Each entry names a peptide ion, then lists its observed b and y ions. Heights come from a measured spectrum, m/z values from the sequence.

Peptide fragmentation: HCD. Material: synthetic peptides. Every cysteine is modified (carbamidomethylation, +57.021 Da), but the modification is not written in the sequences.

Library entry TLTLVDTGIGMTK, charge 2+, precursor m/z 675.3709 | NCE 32
147.113  10 [y1] | 215.139  79 [b2] | 248.160  12 [y2] | 316.187  38 [b3] | 379.201  7 [y3] | 436.222  34 [y4] | 549.307  9 [y5] | 606.328  18 [y6] |
707.376  41 [y7] | 822.403  86 [y8] | 921.471  100 [y9] | 1034.555  40 [y10] | 1135.603  75 [y11]

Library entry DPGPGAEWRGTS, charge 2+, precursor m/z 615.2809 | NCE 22
207.098  1 [y2] | 213.087  10 [b2] | 264.119  1 [y3] | 270.108  10 [b3] | 367.161  2 [b4] | 420.220  3 [y4] | 424.183  3 [b5] | 480.730  35 [y9++] |
483.725  4 [b9++] | 495.220  7 [b6] | 509.241  100 [y10++] | 512.236  1 [b10++] | 557.767  26 [y11++] | 562.760  20 [b11++] | 624.262  6 [b7] | 735.342  12 [y6] |
806.379  4 [y7] | 810.342  2 [b8] | 863.401  7 [y8] | 960.453  16 [y9] | 966.443  1 [b9] | 1017.475  14 [y10]

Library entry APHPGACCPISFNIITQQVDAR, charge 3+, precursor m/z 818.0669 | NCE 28
169.097  1 [b2] | 175.119  5 [y1] | 246.156  28 [y2] | 306.156  7 [b3] | 358.688  2 [y6++] | 361.183  15 [y3] | 409.212  7 [y7++] | 426.168  7 [b8++] |
460.251  13 [y4] | 465.754  3 [y8++] | 474.694  8 [b9++] | 522.296  1 [y9++] | 531.236  11 [b10++] | 574.752  12 [b11++] | 579.317  1 [y10++] | 588.310  24 [y5] |
648.287  6 [b12++] | 652.852  1 [y11++] | 691.298  11 [b7] | 705.308  41 [b13++] | 716.369  30 [y6] | 761.850  40 [b14++] | 817.416  100 [y7] | 851.329  17 [b8] |
868.916  3 [b16++] | 930.500  93 [y8] | 932.945  2 [b17++] | 996.975  2 [b18++] | 996.985  2 [y17++] | 1043.584  16 [y9] | 1061.466  19 [b10] | 1074.022  2 [y19++] |
1148.498  7 [b11] | 1157.627  17 [y10] | 1295.566  5 [b12] | 1304.696  5 [y11] | 1391.728  13 [y12] | 1409.609  6 [b13] | 1522.693  5 [b14] | 1635.777  2 [b15]